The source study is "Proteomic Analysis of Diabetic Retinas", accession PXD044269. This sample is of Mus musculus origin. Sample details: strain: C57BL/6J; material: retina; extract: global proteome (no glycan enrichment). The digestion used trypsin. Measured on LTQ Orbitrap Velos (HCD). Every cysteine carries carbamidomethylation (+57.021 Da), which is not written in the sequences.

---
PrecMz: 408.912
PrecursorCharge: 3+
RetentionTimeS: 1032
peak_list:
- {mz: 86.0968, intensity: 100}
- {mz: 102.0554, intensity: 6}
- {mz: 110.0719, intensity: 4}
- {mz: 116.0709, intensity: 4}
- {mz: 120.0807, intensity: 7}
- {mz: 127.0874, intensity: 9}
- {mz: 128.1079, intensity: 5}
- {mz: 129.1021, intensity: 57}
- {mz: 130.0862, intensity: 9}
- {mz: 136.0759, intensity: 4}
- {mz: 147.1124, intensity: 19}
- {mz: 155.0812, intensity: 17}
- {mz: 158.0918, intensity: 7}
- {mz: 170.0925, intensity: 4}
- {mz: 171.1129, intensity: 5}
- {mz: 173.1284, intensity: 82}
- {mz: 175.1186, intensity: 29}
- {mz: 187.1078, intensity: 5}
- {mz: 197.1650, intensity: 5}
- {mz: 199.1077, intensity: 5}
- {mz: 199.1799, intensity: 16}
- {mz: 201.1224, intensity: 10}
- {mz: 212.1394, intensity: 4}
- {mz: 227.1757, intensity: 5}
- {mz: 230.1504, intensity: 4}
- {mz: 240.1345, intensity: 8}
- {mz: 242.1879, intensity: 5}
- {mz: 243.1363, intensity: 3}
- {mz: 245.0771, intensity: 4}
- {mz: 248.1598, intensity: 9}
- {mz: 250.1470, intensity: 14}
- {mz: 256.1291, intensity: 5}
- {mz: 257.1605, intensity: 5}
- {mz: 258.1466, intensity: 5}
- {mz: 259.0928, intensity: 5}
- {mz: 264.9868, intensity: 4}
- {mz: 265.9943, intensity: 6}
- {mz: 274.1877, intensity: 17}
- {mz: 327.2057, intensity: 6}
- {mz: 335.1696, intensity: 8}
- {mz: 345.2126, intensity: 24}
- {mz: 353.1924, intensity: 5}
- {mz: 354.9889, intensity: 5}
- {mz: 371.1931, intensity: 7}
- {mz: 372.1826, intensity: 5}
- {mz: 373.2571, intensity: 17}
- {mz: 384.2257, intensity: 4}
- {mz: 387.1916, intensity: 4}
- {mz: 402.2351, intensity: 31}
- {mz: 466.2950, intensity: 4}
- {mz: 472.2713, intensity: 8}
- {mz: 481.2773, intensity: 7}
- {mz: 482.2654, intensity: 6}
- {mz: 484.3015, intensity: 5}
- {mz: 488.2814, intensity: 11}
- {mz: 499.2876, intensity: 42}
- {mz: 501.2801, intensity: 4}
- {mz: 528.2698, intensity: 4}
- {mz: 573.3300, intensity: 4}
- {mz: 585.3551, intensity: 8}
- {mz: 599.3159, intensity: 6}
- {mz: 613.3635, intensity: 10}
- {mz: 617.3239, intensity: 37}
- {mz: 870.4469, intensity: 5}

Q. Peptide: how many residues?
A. 11 residues long.

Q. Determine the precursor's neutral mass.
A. 1223.714 Da; that is (m/z − 1.00728) times 3.

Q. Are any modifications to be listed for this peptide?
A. No.

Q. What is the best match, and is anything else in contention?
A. ILKEELPGPTK, 99%

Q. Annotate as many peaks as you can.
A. immonium L/I = 86.0968 | immonium E = 102.0554 | y2-NH3++ = 116.0709 | internal PG-CO = 127.0874 | y1-H2O = 129.1021 | y1-NH3 = 130.0862 | y1 = 147.1124 | internal PG = 155.0812 | internal PT-CO = 171.1129 | internal PT = 199.1077 | a2 = 199.1799 | b2 = 227.1757 | y2-H2O = 230.1504 | internal KE-H2O = 240.1345 | internal LK = 242.1879 | y2 = 248.1598 | y5++ = 250.1470 | internal GPT = 256.1291 | internal KE = 258.1466 | internal EE = 259.0928 | y3-H2O = 327.2057 | y3 = 345.2126 | y4-H2O = 384.2257 | y4 = 402.2351 | y5-H2O = 481.2773 | y5-NH3 = 482.2654 | y5 = 499.2876 | y8 = 870.4469

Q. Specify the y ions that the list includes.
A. y1, y2, y3, y4, y5 and y8.

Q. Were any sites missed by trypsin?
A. The number of missed sites is 1: after K3.

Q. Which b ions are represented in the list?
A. b2.